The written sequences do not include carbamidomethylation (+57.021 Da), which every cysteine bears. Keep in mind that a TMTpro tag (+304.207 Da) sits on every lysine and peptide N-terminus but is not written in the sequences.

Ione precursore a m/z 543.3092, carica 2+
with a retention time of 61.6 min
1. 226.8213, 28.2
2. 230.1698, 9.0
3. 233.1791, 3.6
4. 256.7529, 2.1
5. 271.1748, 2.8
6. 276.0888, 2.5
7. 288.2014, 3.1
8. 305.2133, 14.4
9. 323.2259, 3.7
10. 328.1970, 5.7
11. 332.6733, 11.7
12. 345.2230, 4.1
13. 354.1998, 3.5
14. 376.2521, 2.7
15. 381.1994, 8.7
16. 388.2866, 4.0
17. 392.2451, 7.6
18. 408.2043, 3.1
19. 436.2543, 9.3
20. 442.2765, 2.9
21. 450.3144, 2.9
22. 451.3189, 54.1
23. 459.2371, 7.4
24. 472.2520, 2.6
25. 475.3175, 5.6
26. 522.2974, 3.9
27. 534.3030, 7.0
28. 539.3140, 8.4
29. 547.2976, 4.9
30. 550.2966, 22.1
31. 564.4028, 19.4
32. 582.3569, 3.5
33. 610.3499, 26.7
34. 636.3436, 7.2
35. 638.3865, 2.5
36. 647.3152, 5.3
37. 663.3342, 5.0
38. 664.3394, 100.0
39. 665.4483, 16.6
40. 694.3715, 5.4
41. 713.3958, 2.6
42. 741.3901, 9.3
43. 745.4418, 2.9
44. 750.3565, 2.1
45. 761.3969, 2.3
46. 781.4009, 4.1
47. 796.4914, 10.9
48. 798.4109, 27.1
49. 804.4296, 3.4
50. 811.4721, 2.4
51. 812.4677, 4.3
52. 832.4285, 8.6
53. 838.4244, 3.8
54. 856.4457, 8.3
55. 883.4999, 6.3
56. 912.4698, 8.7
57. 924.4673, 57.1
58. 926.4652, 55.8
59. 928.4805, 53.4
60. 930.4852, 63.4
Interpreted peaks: 271.1748 -> y2-NH3; 288.2014 -> y2; 305.2133 -> whole tag; 328.1970 -> y3-NH3; 345.2230 -> y3; 392.2451 -> b1; 459.2371 -> y4-NH3; 534.3030 -> prec-H2O++; 539.3140 -> b2; 547.2976 -> y5; 582.3569 -> a3; 610.3499 -> b3; 694.3715 -> y6; 713.3958 -> a4; 741.3901 -> b4; 798.4109 -> b5
Plausible peptides:
1. SFAMGLR (confident)
Formula: C42[13C]7H81N11[15N]2O12S
Matched intensity: 18%
Cleavages seen: 5 of 6
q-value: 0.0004
Source protein: Uncharacterized FAD-dependent dehydrogenase (Bd1860, Q6MLZ3)
Taxon: Bdellovibrio bacteriovorus

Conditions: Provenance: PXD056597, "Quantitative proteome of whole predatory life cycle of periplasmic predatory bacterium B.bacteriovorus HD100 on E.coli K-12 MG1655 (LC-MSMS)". Biological source: Bdellovibrio bacteriovorus HD100. Recorded for this sample: strain: HD100 and K-12 MG1655; material: cell pellet; genotype: wild type; medium: Ca/HEPES buffer. Protease: trypsin. The spectra were recorded on Orbitrap Fusion Lumos.